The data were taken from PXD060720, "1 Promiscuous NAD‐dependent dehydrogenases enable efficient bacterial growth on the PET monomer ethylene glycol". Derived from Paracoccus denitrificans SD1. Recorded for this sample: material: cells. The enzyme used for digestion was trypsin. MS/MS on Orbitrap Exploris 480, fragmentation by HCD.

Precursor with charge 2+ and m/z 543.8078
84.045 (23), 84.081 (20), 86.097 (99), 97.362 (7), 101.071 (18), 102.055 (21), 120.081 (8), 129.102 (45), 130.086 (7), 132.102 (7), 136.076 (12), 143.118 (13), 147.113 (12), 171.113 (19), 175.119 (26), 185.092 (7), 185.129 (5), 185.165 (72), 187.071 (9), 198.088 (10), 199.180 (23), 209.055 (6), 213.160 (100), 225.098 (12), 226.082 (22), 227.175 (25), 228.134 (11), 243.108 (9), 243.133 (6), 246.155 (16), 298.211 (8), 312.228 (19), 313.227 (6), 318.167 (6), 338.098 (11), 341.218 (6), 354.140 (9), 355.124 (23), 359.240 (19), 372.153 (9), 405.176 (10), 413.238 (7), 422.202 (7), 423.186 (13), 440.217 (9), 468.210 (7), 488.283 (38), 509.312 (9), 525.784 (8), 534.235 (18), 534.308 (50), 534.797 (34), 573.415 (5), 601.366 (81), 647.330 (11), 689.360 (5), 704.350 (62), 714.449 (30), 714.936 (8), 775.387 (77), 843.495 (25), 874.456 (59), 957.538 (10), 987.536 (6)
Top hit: VLVAGLGNMGR (99%)
Mods: none
Elemental formula: C46H83N15O13S
Calculated mass: 1085.6015 Da
Mass error: -0.5 ppm
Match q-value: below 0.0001
From protein: Oxidoreductase domain protein (Pden_2957, A1B697)
Location: 3-13
Annotated peaks:
84.045 23 unassigned
84.081 20 unassigned
86.097 99 imm(L/I)
97.362 7 unassigned
101.071 18 unassigned
102.055 21 unassigned
120.081 8 unassigned
129.102 45 unassigned
130.086 7 unassigned
132.102 7 unassigned
136.076 12 unassigned
143.118 13 internal VA-CO
147.113 12 unassigned
171.113 19 internal VA
175.119 26 y1
185.092 7 unassigned
185.129 5 unassigned
185.165 72 a2
187.071 9 unassigned
198.088 10 unassigned
199.180 23 unassigned
209.055 6 unassigned
213.160 100 b2
225.098 12 unassigned
226.082 22 unassigned
227.175 25 unassigned
228.134 11 internal VAG
243.108 9 unassigned
243.133 6 unassigned
246.155 16 unassigned
298.211 8 unassigned
312.228 19 b3
313.227 6 unassigned
318.167 6 unassigned
338.098 11 unassigned
341.218 6 internal LVAG
354.140 9 unassigned
355.124 23 unassigned
359.240 19 unassigned
372.153 9 unassigned
405.176 10 unassigned
413.238 7 unassigned
422.202 7 unassigned
423.186 13 unassigned
440.217 9 unassigned
468.210 7 unassigned
488.283 38 unassigned
509.312 9 unassigned
525.784 8 unassigned
534.235 18 unassigned
534.308 50 unassigned
534.797 34 parent-H2O++
573.415 5 unassigned
601.366 81 unassigned
647.330 11 y6
689.360 5 unassigned
704.350 62 y7
714.449 30 unassigned
714.936 8 unassigned
775.387 77 y8
843.495 25 unassigned
874.456 59 y9
957.538 10 unassigned
987.536 6 y10